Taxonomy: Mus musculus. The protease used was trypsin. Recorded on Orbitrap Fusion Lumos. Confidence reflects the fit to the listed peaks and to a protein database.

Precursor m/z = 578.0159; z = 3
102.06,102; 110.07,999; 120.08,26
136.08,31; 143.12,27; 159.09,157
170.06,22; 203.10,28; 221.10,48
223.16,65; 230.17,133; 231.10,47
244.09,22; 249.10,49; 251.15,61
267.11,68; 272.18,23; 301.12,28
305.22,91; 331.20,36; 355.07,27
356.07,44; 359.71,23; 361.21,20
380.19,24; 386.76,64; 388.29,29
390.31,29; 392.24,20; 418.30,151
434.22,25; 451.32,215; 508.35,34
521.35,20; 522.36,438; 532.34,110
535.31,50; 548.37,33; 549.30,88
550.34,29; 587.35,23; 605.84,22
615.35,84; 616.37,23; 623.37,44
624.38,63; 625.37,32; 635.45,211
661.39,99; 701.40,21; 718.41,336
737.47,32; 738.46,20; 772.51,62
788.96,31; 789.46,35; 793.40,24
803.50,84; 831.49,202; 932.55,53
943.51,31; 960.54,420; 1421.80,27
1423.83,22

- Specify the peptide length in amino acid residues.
  Length: 10 residues.

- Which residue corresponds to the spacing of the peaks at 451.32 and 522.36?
  The distance between the peaks is 71.04, which fits the residue mass of alanine (A), 71.04.

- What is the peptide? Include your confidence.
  {"(tmtpro)-INEGLEHLAK(tmtpro)": "very strong"}

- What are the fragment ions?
  102.06 Imm-E | 110.07 Imm-H | 223.16 int HL-CO | 244.09 int NE | 249.10 int EH-H2O | 251.15 int HL | 267.11 int EH | 305.22 intact tag | 380.19 int LEH | 386.76 y4²⁺ | 390.31 a1 | 418.30 b1 | 451.32 y1 | 522.36 y2 | 532.34 b2 | 549.30 b7²⁺ | 605.84 b8²⁺ | 635.45 y3 | 661.39 b3 | 718.41 b4 | 772.51 y4 | 803.50 a5 | 831.49 b5 | 932.55 a6 | 943.51 b6-NH3 | 960.54 b6

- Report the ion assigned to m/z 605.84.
  mz=605.84; ion=b8²⁺; description=the first 8 residues (INEGLEHL), charge 2+

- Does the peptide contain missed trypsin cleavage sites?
  No missed cleavages.

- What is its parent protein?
  Gamma-soluble NSF attachment protein (Napg, Q9CWZ7), residues 6 to 15.

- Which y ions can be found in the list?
  y1, y2, y3 and y4.